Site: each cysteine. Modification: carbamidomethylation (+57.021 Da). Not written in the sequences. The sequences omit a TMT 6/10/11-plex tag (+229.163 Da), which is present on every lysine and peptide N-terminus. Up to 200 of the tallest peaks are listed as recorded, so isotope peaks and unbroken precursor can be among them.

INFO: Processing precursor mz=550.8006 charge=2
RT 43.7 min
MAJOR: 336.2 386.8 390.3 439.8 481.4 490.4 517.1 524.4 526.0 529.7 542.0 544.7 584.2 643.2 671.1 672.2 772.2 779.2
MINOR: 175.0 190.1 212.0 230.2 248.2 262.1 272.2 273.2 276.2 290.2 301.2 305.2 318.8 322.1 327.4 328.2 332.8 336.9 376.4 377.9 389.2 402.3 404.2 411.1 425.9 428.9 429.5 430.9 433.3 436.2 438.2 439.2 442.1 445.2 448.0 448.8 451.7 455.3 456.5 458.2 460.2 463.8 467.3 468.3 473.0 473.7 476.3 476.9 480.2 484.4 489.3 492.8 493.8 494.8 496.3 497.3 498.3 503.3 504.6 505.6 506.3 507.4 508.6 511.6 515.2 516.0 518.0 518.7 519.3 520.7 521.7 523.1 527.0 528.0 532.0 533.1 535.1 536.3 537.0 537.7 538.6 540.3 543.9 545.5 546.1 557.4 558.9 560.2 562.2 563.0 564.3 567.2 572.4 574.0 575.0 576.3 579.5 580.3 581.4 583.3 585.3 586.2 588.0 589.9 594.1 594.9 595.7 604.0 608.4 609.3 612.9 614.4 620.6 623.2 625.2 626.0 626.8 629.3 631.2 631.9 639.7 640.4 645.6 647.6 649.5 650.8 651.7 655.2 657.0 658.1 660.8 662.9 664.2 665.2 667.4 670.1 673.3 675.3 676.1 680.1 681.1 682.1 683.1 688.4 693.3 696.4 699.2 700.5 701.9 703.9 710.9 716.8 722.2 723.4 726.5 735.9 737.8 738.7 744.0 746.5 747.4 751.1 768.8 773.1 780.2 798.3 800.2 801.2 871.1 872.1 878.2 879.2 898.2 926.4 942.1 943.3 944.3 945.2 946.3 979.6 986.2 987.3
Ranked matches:
  ATDYVFR [75%]
What each peak is:
mz,ion
175.0,y1
301.2,b1
517.1,b3
518.0,b3 13C
542.0,p-H2O^2
584.2,y4
585.3,y4 13C
680.1,b4
779.2,b5
780.2,b5 13C
926.4,b6

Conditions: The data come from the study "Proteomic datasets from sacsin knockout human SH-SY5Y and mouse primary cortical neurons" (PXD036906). In terms of species, the sample is from Mus musculus. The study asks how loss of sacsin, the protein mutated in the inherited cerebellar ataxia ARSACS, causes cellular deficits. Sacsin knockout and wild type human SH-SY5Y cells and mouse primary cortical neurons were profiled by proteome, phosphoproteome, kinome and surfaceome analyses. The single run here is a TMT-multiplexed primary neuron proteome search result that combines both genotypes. The digestion used trypsin. Which fragmentation method? CID. MS2 resolution: low (0.5 m/z tolerance).